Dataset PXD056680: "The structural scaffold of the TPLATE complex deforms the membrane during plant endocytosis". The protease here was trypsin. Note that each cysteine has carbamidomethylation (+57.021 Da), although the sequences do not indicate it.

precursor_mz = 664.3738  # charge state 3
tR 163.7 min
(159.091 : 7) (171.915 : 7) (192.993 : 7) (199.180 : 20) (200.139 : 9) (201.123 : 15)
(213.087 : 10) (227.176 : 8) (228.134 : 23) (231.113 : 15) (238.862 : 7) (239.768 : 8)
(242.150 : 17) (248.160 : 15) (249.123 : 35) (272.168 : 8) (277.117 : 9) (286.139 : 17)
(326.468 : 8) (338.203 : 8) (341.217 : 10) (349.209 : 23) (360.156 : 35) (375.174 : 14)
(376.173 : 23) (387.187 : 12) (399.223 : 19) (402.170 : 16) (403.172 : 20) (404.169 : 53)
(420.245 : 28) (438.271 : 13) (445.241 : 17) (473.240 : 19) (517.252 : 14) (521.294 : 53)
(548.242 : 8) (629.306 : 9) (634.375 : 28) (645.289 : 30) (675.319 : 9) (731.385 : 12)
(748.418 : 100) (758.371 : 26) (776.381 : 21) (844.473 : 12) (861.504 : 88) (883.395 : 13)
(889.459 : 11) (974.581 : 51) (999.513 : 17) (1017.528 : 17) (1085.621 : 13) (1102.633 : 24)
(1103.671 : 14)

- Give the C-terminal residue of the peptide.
  The residue is lysine (K).

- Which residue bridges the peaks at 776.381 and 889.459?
  Between the peaks lies a gap of 113.078, matching leucine or isoleucine (L/I), for which the residue mass is 113.084.

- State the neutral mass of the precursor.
  M = (m/z − 1.00728) × 3 = 1990.100 Da.

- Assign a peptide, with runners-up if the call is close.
  EFTLGDILQILNITATTK
Conf.: 0.99

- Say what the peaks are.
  {"internal IL-CO": 199.180, "internal LN-CO": 200.139, "internal IL": 227.176, "internal LN": 228.134, "internal LQ": 242.150, "y2": 248.160, "a2": 249.123, "b2": 277.117, "internal LGD": 286.139, "internal ILN": 341.217, "y3": 349.209, "b3-H2O": 360.156, "internal TLGD": 387.187, "internal LGDI": 399.223, "y4": 420.245, "b4-H2O": 473.240, "y5": 521.294, "y6": 634.375, "b6-H2O": 645.289, "y7-NH3": 731.385, "y7": 748.418, "b7-H2O": 758.371, "b7": 776.381, "y8-NH3": 844.473, "y8": 861.504, "b8": 889.459, "y9": 974.581, "b9-H2O": 999.513, "b9": 1017.528, "y10-NH3": 1085.621, "y10": 1102.633}

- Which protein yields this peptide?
  Endonuclease or glycosyl hydrolase (AN1_LOCUS16600, A0A654FJZ8), residues 619 to 636; it is shared, with other genes numbering 3.